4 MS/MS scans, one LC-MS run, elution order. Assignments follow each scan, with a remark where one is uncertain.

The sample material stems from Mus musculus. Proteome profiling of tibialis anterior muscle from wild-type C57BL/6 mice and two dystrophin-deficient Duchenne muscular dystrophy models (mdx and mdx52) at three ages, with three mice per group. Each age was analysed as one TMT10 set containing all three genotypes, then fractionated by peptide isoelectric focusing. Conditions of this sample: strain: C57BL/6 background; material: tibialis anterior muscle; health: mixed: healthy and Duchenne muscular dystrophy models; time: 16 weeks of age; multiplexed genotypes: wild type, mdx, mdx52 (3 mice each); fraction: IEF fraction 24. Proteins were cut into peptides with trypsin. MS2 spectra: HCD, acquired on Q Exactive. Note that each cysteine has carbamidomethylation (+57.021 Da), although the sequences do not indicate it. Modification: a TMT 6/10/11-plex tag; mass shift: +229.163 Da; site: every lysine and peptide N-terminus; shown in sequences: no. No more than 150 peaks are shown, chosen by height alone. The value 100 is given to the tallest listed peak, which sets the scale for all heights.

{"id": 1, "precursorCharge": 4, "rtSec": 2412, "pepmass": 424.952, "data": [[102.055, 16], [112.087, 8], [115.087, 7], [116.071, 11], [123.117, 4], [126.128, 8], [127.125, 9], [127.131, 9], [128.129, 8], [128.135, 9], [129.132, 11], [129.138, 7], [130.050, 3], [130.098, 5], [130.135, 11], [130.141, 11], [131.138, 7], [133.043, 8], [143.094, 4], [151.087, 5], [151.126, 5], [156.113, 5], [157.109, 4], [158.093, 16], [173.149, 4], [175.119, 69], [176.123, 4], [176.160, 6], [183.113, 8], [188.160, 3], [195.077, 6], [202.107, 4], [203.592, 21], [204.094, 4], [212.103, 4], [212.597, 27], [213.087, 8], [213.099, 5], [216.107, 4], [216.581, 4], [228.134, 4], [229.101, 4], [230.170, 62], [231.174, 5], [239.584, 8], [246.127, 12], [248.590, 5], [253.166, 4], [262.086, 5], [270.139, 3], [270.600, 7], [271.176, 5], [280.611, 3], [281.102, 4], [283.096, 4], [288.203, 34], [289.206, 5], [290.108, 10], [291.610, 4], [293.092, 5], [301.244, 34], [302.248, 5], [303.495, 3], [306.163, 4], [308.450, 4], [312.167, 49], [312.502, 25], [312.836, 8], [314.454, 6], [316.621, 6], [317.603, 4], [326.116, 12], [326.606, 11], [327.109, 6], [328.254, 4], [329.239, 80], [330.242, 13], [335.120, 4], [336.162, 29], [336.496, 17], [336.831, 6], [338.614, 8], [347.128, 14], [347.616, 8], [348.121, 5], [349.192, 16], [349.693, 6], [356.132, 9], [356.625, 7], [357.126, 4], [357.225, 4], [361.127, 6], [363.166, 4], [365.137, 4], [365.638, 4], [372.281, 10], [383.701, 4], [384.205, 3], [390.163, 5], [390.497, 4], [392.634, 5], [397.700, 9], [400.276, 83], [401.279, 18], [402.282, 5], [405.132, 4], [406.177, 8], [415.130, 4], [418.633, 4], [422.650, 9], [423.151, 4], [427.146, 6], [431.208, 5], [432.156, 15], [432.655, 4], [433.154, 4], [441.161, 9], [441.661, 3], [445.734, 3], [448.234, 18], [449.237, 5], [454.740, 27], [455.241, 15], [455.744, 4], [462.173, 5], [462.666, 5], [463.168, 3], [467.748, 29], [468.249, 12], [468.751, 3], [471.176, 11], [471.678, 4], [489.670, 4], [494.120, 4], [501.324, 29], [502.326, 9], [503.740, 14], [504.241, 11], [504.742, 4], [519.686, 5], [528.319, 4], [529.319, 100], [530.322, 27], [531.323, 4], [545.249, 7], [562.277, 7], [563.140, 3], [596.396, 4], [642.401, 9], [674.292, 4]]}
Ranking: {"VAELNPDENCIR with a calcium ion in place of two protons (+37.947 Da) (unlocalised)": 0.90}
Protein match: Sulfide:quinone oxidoreductase, mitochondrial (Sqor, Q9R112)
Protein's organism: Mus musculus
Measured neutral mass: 1695.779 Da
Peak assignments: 175.12 is y1, 288.20 is y2, 448.23 is y3, 562.28 is y4, 365.14 is y5 2+, 422.65 is y6 2+, 471.18 is y7 2+, 329.24 is b1, 400.28 is b2, 529.32 is b3, 642.40 is b4, 157.11 is y1-H2O, 158.09 is y1-NH3, 271.18 is y2-NH3, 431.21 is y3-NH3, 216.11 is y3-NH3 2+, 545.25 is y4-NH3, 356.13 is y5-H2O 2+, 356.63 is y5-NH3 2+, 462.17 is y7-H2O 2+, 462.67 is y7-NH3 2+, 519.69 is y8-NH3 2+, 301.24 is a1, 372.28 is a2, 501.32 is a3, 212.10 is internal NP, 213.09 is internal PD, 228.13 is internal LN, 494.12 is internal NPDE[Cation:Ca], 102.06 is imm(E), 112.09 is imm(R-NH3), 133.04 is imm(C(cam)), 230.17 is cleaved tag, 126.13 is tag reporter, 127.13 is tag reporter, 127.13 is tag reporter, 128.13 is tag reporter, 128.14 is tag reporter, 129.13 is tag reporter, 129.14 is tag reporter, 130.14 is tag reporter, 130.14 is tag reporter, 131.14 is tag reporter, 176.12 is y1 isotope, 231.17 is cleaved tag isotope, 289.21 is y2 isotope, 302.25 is a1 isotope, 330.24 is b1 isotope, 357.13 is y5-NH3 2+ isotope, 365.64 is y5 2+ isotope, 401.28 is b2 isotope, 402.28 is b2 2nd isotope, 423.15 is y6 2+ isotope, 449.24 is y3 isotope, 463.17 is y7-NH3 2+ isotope, 471.68 is y7 2+ isotope, 502.33 is a3 isotope, 530.32 is b3 isotope, 531.32 is b3 2nd isotope

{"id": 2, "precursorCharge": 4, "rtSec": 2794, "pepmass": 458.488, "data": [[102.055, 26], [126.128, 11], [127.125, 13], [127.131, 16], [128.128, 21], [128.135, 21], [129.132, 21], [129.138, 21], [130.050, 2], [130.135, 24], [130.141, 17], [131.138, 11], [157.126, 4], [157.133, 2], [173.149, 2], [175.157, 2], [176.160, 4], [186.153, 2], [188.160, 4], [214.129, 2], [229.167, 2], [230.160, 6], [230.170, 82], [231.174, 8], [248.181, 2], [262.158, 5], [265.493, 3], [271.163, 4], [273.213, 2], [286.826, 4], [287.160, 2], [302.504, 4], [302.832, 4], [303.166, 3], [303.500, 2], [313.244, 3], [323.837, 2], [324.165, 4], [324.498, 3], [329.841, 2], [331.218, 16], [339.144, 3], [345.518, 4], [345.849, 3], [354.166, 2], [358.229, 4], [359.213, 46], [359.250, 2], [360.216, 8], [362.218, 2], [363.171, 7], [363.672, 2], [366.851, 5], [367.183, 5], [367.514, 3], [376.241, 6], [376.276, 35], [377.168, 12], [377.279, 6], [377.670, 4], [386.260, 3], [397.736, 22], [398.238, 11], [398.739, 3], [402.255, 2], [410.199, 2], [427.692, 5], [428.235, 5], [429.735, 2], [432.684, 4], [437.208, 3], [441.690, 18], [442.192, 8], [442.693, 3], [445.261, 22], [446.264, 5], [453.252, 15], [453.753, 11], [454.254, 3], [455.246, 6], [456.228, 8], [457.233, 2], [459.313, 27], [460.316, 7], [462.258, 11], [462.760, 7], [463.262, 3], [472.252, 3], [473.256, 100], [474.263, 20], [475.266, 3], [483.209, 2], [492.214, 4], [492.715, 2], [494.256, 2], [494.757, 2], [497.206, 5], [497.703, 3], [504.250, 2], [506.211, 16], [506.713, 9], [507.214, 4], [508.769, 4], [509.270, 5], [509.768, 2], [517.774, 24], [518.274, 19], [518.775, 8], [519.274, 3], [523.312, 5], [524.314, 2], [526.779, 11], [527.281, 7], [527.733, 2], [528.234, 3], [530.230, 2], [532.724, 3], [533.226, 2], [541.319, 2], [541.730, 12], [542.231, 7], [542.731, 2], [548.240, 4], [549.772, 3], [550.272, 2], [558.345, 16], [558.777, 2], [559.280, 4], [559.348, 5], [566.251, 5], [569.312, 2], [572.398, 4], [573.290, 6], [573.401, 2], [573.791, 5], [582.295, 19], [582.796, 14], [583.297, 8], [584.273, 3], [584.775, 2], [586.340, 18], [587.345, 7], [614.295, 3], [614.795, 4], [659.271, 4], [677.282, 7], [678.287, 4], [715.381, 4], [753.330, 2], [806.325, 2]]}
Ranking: unknown
Measured neutral mass: 1829.923 Da

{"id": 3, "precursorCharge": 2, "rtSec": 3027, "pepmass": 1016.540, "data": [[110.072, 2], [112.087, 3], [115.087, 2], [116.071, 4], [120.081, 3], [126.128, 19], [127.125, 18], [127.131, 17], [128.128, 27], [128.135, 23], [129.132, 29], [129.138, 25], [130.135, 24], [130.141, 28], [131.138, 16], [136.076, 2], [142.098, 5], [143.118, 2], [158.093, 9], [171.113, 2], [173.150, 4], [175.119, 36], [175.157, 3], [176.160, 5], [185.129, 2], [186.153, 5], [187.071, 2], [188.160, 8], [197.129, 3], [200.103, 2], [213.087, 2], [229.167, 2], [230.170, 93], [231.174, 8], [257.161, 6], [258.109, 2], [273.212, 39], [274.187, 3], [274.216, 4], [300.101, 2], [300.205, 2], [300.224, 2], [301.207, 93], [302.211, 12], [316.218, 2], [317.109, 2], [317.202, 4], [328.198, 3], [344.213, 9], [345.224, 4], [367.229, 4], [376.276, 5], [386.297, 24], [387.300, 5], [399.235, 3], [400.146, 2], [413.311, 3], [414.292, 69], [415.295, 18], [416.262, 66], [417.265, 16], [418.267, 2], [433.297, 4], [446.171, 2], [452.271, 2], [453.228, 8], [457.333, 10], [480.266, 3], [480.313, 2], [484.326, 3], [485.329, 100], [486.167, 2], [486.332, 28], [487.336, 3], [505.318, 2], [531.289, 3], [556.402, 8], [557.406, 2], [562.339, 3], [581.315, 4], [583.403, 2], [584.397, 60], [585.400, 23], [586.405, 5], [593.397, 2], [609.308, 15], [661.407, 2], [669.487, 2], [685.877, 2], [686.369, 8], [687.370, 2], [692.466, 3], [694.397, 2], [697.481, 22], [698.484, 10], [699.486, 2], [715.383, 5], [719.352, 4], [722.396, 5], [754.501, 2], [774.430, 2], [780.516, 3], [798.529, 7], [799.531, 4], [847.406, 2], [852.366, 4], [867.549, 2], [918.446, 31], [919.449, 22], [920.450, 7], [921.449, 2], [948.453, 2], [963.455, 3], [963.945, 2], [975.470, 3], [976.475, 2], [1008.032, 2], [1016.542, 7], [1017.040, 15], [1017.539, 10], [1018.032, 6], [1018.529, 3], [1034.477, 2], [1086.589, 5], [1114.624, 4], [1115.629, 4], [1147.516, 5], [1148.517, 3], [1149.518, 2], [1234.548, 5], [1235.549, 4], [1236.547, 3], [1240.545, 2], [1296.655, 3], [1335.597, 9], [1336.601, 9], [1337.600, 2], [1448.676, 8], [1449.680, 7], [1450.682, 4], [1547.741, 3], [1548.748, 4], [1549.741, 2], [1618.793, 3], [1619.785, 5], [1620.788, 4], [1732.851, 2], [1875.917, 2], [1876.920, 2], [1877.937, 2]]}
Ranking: {"AIAVLTSGGDAQGMN[Deamidated]AAVR": 0.99}
Modified residues: deamidation on N15
Elemental formula: C82[13C]4H147N24[15N]O29S
Matched intensity: 86%
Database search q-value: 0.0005
Protein match: ATP-dependent 6-phosphofructokinase, muscle type (Pfkm, P47857)
Protein's organism: Mus musculus
Measured neutral mass: 2031.065 Da
Stretches of unproven order: G8-D10, G13-M14
Peak assignments: 175.12 is y1, 274.19 is y2, 345.22 is y3, 416.26 is y4, 531.29 is y5, 719.35 is y7, 847.41 is y8, 918.45 is y9, 1147.52 is y12, 1234.55 is y13, 1335.60 is y14, 1448.68 is y15, 1547.74 is y16, 1618.79 is y17, 301.21 is b1, 414.29 is b2, 485.33 is b3, 584.40 is b4, 697.48 is b5, 798.53 is b6, 1114.62 is b10, 158.09 is y1-NH3, 257.16 is y2-NH3, 328.20 is y3-NH3, 399.24 is y4-NH3, 780.52 is b6-H2O, 867.55 is b7-H2O, 273.21 is a1, 386.30 is a2, 457.33 is a3, 556.40 is a4, 669.49 is a5, 1008.03 is precursor-NH3 2+, 1016.54 is precursor 2+, 143.12 is internal AV-CO, 171.11 is internal AV, 185.13 is internal IA, 187.07 is internal DA, 200.10 is internal AQ, 258.11 is internal N[Deamidated]AA, 317.11 is internal SGGD, 112.09 is imm(R-NH3), 230.17 is cleaved tag, 126.13 is tag reporter, 127.13 is tag reporter, 127.13 is tag reporter, 128.13 is tag reporter, 128.14 is tag reporter, 129.13 is tag reporter, 129.14 is tag reporter, 130.14 is tag reporter, 130.14 is tag reporter, 131.14 is tag reporter, 231.17 is cleaved tag isotope, 274.22 is a1 isotope, 302.21 is b1 isotope, 387.30 is a2 isotope, 415.30 is b2 isotope, 417.27 is y4 isotope, 418.27 is y4 2nd isotope, 486.33 is b3 isotope, 487.34 is b3 2nd isotope, 557.41 is a4 isotope, 585.40 is b4 isotope, 586.41 is b4 2nd isotope, 698.48 is b5 isotope, 699.49 is b5 2nd isotope, 799.53 is b6 isotope, 919.45 is y9 isotope, 920.45 is y9 2nd isotope, 921.45 is y9 3rd isotope, 1017.04 is precursor 2+ isotope, 1017.54 is precursor 2+ 2nd isotope, 1018.03 is precursor 2+ 3rd isotope, 1115.63 is b10 isotope, 1148.52 is y12 isotope, 1149.52 is y12 2nd isotope, 1235.55 is y13 isotope, 1236.55 is y13 2nd isotope, 1336.60 is y14 isotope, 1337.60 is y14 2nd isotope, 1449.68 is y15 isotope, 1450.68 is y15 2nd isotope, 1548.75 is y16 isotope, 1549.74 is y16 2nd isotope, 1619.79 is y17 isotope, 1620.79 is y17 2nd isotope

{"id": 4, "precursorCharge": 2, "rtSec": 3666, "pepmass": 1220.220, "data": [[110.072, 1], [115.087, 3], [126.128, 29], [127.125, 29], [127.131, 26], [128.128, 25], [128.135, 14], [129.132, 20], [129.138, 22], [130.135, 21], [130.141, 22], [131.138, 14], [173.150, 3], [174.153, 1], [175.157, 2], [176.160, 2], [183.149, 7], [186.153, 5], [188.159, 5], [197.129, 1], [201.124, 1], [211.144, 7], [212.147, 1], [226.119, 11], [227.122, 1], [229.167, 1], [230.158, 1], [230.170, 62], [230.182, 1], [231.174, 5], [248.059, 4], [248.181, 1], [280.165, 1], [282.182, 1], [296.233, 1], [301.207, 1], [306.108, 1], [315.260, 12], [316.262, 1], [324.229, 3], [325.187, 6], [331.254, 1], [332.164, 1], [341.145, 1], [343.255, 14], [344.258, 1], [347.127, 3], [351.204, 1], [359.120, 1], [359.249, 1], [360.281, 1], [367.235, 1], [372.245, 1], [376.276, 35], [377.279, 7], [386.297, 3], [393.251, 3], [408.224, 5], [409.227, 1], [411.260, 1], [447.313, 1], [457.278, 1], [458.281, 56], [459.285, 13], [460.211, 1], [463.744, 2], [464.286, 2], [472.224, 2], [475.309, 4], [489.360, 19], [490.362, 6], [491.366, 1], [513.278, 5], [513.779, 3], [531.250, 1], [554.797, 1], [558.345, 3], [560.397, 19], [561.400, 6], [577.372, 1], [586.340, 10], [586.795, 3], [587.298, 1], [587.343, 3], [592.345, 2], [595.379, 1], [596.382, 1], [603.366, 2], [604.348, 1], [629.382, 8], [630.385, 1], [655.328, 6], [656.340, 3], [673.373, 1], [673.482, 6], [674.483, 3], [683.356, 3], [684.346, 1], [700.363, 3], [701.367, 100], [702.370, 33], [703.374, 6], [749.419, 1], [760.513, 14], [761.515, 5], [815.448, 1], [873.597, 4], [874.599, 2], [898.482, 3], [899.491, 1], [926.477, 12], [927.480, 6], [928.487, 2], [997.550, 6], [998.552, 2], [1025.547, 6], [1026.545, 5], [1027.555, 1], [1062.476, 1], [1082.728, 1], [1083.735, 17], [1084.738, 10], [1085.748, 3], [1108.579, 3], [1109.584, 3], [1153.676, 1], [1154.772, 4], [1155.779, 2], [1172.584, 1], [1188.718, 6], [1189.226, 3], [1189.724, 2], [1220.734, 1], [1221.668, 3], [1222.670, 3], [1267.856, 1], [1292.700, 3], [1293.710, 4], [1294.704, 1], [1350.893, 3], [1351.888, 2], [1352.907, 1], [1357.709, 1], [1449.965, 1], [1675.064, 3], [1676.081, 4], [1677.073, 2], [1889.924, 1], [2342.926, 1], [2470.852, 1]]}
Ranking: {"IN[Deamidated]QDPQVM[Oxidation]LAPLISIALK": 0.99}
Modified residues: deamidation on N2 and oxidation on M8
Elemental formula: C105[13C]8H193N23[15N]2O31S
Matched intensity: 87%
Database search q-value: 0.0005
Protein match: Phosphoglucomutase-1 (Pgm1, Q9D0F9)
Protein's organism: Mus musculus
Measured neutral mass: 2438.425 Da
Stretches of unproven order: P5-Q6, P11-L12
Peak assignments: 376.28 is y1, 489.36 is y2, 560.40 is y3, 673.48 is y4, 760.51 is y5, 873.60 is y6, 1083.74 is y8, 1154.77 is y9, 1267.86 is y10, 343.26 is b1, 458.28 is b2, 586.34 is b3, 701.37 is b4, 926.48 is b6, 1025.55 is b7, 1172.58 is b8, 359.25 is y1-NH3, 1350.89 is y11-CH4SO, 1449.97 is y12-CH4SO, 1675.06 is y14-CH4SO, 683.36 is b4-H2O, 684.35 is b4-NH3, 1108.58 is b8-CH4SO, 1221.67 is b9-CH4SO, 1292.70 is b10-CH4SO, 315.26 is a1, 558.35 is a3, 673.37 is a4, 898.48 is a6, 997.55 is a7, 183.15 is internal PL-CO, 201.12 is internal IS, 211.14 is internal PL, 226.12 is internal PQ, 282.18 is internal LAP, 324.23 is internal PLI, 325.19 is internal PQV, 332.16 is internal M[Oxidation]LA, 341.15 is internal QDP, 359.12 is internal N[Deamidated]QD, 411.26 is internal PLIS, 472.22 is internal PQVM[Oxidation], 595.38 is internal PLISIA, 656.34 is internal PQVM[Oxidation]LA, 230.17 is cleaved tag, 126.13 is tag reporter, 127.13 is tag reporter, 127.13 is tag reporter, 128.13 is tag reporter, 128.14 is tag reporter, 129.13 is tag reporter, 129.14 is tag reporter, 130.14 is tag reporter, 130.14 is tag reporter, 131.14 is tag reporter, 212.15 is internal PL isotope, 227.12 is internal PQ isotope, 231.17 is cleaved tag isotope, 316.26 is a1 isotope, 344.26 is b1 isotope, 377.28 is y1 isotope, 459.29 is b2 isotope, 490.36 is y2 isotope, 491.37 is y2 2nd isotope, 561.40 is y3 isotope, 587.34 is b3 isotope, 674.48 is y4 isotope, 702.37 is b4 isotope, 703.37 is b4 2nd isotope, 761.52 is y5 isotope, 874.60 is y6 isotope, 899.49 is a6 isotope, 927.48 is b6 isotope, 928.49 is b6 2nd isotope, 998.55 is a7 isotope, 1026.55 is b7 isotope, 1027.56 is b7 2nd isotope, 1084.74 is y8 isotope, 1085.75 is y8 2nd isotope, 1109.58 is b8-CH4SO isotope, 1155.78 is y9 isotope, 1222.67 is b9-CH4SO isotope, 1293.71 is b10-CH4SO isotope, 1294.70 is b10-CH4SO 2nd isotope, 1351.89 is y11-CH4SO isotope, 1676.08 is y14-CH4SO isotope, 1677.07 is y14-CH4SO 2nd isotope